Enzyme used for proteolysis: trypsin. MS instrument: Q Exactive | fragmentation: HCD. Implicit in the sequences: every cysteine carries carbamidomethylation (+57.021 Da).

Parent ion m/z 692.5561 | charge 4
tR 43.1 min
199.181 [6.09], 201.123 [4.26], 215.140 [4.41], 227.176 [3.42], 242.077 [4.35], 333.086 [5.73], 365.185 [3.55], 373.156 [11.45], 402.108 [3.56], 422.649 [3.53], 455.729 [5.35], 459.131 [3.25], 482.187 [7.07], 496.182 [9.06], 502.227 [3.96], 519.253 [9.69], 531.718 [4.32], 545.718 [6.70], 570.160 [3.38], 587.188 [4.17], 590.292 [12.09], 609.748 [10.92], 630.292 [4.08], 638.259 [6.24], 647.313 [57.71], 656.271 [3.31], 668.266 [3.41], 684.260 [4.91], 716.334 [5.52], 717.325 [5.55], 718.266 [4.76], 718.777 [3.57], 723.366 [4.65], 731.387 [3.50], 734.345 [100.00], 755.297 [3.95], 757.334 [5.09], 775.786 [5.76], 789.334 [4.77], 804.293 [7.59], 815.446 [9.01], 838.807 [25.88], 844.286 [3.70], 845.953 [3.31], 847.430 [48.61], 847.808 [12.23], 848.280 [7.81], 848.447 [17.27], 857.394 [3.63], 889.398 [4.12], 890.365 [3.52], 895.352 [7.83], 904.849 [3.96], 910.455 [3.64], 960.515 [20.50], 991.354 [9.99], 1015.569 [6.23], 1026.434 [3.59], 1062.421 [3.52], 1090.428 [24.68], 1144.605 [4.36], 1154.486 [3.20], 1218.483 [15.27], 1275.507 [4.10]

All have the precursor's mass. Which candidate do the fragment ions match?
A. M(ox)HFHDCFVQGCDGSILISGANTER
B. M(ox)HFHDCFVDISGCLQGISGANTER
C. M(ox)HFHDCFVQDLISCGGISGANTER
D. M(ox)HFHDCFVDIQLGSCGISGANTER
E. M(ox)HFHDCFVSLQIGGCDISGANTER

A fits best.

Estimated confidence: 0.95
Annotated peaks: 199.181 (internal IL-CO), 201.123 (internal SI), 227.176 (internal IL), 333.086 (internal GCD), 422.649 (b(6)^2), 496.182 (b(7)^2), 502.227 (y(4)-NH3), 519.253 (y(4)), 545.718 (b(8)^2), 590.292 (y(5)), 609.748 (b(9)^2), 630.292 (y(6)-NH3), 638.259 (b(10)^2), 647.313 (y(6)), 684.260 (b(5)), 716.334 (y(7)-H2O), 717.325 (y(7)-NH3), 718.266 (b(11)^2), 734.345 (y(7)), 775.786 (b(12)^2), 804.293 (b(13)^2), 838.807 (b(14)-H2O^2), 844.286 (b(6)), 847.430 (y(8)), 847.808 (b(14)^2), 895.352 (b(15)-H2O^2), 960.515 (y(9)), 991.354 (b(7)), 1026.434 (b(8)-CH4SO), 1090.428 (b(8)), 1154.486 (b(9)-CH4SO), 1218.483 (b(9)), 1275.507 (b(10))